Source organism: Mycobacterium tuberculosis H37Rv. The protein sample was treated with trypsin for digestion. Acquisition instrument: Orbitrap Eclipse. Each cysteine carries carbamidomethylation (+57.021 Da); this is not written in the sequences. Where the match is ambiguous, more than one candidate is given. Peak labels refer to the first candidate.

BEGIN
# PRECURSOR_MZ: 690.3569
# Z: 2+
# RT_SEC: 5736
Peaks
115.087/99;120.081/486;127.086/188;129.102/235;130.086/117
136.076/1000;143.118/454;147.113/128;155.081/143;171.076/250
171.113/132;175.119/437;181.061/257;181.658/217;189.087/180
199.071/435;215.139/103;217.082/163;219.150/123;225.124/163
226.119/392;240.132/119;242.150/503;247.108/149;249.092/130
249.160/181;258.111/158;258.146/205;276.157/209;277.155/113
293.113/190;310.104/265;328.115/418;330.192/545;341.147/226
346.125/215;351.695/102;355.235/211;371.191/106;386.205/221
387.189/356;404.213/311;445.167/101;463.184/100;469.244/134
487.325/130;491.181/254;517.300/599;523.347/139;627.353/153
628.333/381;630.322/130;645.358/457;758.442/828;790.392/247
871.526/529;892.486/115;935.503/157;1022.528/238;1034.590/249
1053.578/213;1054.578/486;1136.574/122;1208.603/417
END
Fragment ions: {"136.076": "immonium Y", "758.442": "y6", "517.300": "y4", "871.526": "y7", "242.150": "int. LQ", "645.358": "y5", "199.071": "b2-H2O", "328.115": "b3-H2O", "628.333": "y5-NH3", "387.189": "y3-NH3", "404.213": "y3", "491.181": "b4-H2O", "1034.590": "y8", "129.102": "y1-H2O", "386.205": "y3-H2O", "346.125": "b3", "355.235": "int. LLQ", "276.157": "y2", "258.146": "y2-H2O", "293.113": "int. EY", "249.160": "int. YL-CO", "189.087": "a2", "217.082": "b2", "258.111": "int. QE", "627.353": "y5-H2O", "147.113": "y1", "130.086": "y1-NH3", "277.155": "int. YL", "371.191": "int. LQE"}
First choice: ESEYLLQLQEK, very high
Modifications: none; Monoisotopic mass: 1378.6980 Da; Cleavages seen: 9 of 10; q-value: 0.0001; Protein: Small ribosomal subunit protein uS4 (rpsD, P9WH35); Residues: 43-53; Organism: Mycobacterium tuberculosis; Neutral mass: 1378.699 Da